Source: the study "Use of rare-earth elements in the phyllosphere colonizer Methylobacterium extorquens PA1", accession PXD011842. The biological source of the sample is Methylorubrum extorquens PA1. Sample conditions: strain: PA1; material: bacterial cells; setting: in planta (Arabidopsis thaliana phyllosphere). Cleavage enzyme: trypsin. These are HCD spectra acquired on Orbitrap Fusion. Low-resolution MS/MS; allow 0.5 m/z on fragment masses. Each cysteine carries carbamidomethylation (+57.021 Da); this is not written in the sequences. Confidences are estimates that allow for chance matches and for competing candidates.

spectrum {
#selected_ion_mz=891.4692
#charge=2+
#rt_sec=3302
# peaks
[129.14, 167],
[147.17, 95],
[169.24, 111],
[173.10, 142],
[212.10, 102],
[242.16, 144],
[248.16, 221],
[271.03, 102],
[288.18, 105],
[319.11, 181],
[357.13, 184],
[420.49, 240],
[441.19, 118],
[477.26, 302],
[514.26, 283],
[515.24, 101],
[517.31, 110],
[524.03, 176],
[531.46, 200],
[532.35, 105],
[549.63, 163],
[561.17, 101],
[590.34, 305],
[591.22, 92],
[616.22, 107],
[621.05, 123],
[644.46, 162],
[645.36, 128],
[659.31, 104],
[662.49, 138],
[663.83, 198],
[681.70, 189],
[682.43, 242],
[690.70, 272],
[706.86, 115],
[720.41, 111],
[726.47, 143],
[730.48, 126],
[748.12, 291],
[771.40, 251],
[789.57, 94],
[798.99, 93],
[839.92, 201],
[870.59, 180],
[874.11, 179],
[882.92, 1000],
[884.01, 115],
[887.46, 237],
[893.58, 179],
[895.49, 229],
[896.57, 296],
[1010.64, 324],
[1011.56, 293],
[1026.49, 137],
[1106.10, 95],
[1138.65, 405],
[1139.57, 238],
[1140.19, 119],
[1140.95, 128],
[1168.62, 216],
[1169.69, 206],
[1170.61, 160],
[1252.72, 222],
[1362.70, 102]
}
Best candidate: SSLDQIKDGTFIGTATK, probability 99%
Theoretical neutral mass: 1780.9207 Da
Neutral mass: 1780.924 Da
Matched peaks: 882.92 -> prec-H2O++ | 1138.65 -> y11+ | 1010.64 -> y10+ | 590.34 -> y6+ | 477.26 -> y5+ | 748.12 -> y14++ | 514.26 -> b5-NH3+ | 1139.57 -> y11+ iso1 | 887.46 -> b8+ | 895.49 -> y9+ | 248.16 -> y2+ | 319.11 -> y3+ | 129.14 -> y1-H2O+ | 720.41 -> y7-NH3+ | 288.18 -> b3+ | 1362.70 -> b13+ | 515.24 -> b5-NH3+ iso1 | 147.17 -> y1+ | 591.22 -> y6+ iso1